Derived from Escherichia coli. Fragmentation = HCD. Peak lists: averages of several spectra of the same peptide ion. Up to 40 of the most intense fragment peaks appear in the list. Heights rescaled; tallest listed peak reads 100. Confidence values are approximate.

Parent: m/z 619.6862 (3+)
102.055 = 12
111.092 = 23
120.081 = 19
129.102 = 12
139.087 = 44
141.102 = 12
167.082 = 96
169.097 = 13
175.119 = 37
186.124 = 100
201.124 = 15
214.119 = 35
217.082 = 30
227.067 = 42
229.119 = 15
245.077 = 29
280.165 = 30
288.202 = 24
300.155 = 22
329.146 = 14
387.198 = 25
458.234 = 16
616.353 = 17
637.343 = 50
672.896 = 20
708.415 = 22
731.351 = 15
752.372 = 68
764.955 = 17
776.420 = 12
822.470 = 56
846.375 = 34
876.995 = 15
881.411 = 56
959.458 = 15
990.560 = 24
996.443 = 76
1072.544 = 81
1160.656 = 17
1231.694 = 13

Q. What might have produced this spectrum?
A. NVDLALAGITITDERKK, probability 0.99

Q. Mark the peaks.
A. a2 186.124 | y15^2+ 822.470 | b2 214.119 | y8 990.560 | y13^2+ 708.415 | int(DLA) 300.155 | y12^2+ 672.896 | y10 1160.656 | y11^2+ 616.353 | y14^2+ 764.955 | b3 329.146 | y11 1231.694 | y1-18 129.102 | y6 776.420 | immonium E 102.055

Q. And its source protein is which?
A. Glutamine-binding periplasmic protein (glnH, P0AEQ3), residues 83 to 99.